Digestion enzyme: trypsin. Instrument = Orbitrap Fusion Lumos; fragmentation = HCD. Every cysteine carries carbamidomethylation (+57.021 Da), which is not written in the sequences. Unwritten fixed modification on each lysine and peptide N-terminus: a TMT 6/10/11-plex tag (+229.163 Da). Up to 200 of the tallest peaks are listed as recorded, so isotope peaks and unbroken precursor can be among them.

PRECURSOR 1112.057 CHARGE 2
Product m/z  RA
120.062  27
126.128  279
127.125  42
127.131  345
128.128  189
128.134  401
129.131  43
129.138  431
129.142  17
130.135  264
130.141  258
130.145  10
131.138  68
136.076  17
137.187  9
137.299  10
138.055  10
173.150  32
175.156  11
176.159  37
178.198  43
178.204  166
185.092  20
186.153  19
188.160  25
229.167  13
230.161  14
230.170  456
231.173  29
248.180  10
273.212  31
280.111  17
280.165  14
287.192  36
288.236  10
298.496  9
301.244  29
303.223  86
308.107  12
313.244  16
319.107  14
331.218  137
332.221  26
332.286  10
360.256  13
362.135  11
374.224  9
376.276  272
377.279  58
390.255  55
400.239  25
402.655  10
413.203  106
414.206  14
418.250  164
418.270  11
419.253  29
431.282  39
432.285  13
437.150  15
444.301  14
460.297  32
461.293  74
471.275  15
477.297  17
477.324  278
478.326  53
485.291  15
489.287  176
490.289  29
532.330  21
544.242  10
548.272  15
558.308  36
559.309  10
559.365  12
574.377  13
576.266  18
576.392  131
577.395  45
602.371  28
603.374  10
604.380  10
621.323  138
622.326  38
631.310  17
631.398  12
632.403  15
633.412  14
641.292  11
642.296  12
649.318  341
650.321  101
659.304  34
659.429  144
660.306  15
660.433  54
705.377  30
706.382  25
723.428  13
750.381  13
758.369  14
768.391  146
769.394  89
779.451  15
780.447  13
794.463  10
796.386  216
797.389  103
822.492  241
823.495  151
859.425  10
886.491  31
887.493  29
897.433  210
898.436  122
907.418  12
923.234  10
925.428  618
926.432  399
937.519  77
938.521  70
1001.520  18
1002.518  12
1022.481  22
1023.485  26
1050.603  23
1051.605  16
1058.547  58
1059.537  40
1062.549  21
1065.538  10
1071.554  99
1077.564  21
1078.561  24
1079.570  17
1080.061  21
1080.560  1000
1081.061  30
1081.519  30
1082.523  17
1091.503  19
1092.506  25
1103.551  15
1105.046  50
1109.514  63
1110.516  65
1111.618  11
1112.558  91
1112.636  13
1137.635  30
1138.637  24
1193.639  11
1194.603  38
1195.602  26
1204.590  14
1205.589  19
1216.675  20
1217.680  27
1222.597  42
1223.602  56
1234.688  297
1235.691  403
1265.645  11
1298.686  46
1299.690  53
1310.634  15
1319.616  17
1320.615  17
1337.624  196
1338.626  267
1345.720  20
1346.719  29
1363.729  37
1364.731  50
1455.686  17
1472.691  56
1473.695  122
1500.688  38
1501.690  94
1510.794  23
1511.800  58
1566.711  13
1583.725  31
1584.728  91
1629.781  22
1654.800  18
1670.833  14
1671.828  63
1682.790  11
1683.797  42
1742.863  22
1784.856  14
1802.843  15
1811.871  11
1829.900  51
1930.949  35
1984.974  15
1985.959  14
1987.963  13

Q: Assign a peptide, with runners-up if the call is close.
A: TSACFEPSLDYM[+15.9949]VTK
Match confidence: 0.99

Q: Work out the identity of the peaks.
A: 126.128 is reporter ion, 127.125 is reporter ion, 127.131 is reporter ion, 128.128 is reporter ion, 128.134 is reporter ion, 129.131 is reporter ion, 129.138 is reporter ion, 129.142 is reporter ion, 130.135 is reporter ion, 130.141 is reporter ion, 130.145 is reporter ion, 131.138 is reporter ion, 136.076 is immonium Y, 230.170 is tag ion, 231.173 is tag ion M+1, 303.223 is a1, 319.107 is int. SAC, 331.218 is b1, 332.221 is b1 M+1, 376.276 is y1, 377.279 is y1 M+1, 390.255 is a2, 400.239 is b2-H2O, 413.203 is int. PSLD, 414.206 is int. PSLD M+1, 418.250 is b2, 419.253 is b2 M+1, 437.150 is int. CFE, 460.297 is y2-NH3, 461.293 is a3, 471.275 is b3-H2O, 477.324 is y2, 478.326 is y2 M+1, 489.287 is b3, 490.289 is b3 M+1, 559.365 is y3-NH3, 576.266 is int. PSLDY, 576.392 is y3, 577.395 is y3 M+1, 621.323 is a4, 622.326 is a4 M+1, 631.310 is b4-H2O, 649.318 is b4, 650.321 is b4 M+1, 659.429 is y4-CH4SO, 660.433 is y4-CH4SO M+1, 723.428 is y4, 768.391 is a5, 769.394 is a5 M+1, 796.386 is b5, 797.389 is b5 M+1, 822.492 is y5-CH4SO, 823.495 is y5-CH4SO M+1, 886.491 is y5, 887.493 is y5 M+1, 897.433 is a6, 898.436 is a6 M+1, 907.418 is b6-H2O, 925.428 is b6, 926.432 is b6 M+1, 937.519 is y6-CH4SO, 938.521 is y6-CH4SO M+1, 1001.520 is y6, 1002.518 is y6 M+1, 1022.481 is b7, 1023.485 is b7 M+1, 1050.603 is y7-CH4SO, 1051.605 is y7-CH4SO M+1, 1080.061 is prec-CH4SO 2+, 1081.519 is a8, 1082.523 is a8 M+1, 1091.503 is b8-H2O, 1092.506 is b8-H2O M+1, 1103.551 is prec-NH3 2+, 1109.514 is b8, 1110.516 is b8 M+1, 1137.635 is y8-CH4SO, 1138.637 is y8-CH4SO M+1, 1194.603 is a9, 1195.602 is a9 M+1, 1204.590 is b9-H2O, 1205.589 is b9-H2O M+1, 1222.597 is b9, 1223.602 is b9 M+1, 1234.688 is y9-CH4SO, 1235.691 is y9-CH4SO M+1, 1298.686 is y9, 1299.690 is y9 M+1, 1319.616 is b10-H2O, 1320.615 is b10-H2O M+1, 1337.624 is b10, 1338.626 is b10 M+1, 1363.729 is y10-CH4SO, 1364.731 is y10-CH4SO M+1, 1472.691 is a11, 1500.688 is b11, 1510.794 is y11-CH4SO, 1583.725 is b12-CH4SO, 1670.833 is y12-CH4SO, 1682.790 is b13-CH4SO

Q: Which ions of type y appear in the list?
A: y1, y2, y3, y4, y5, y6 and y9.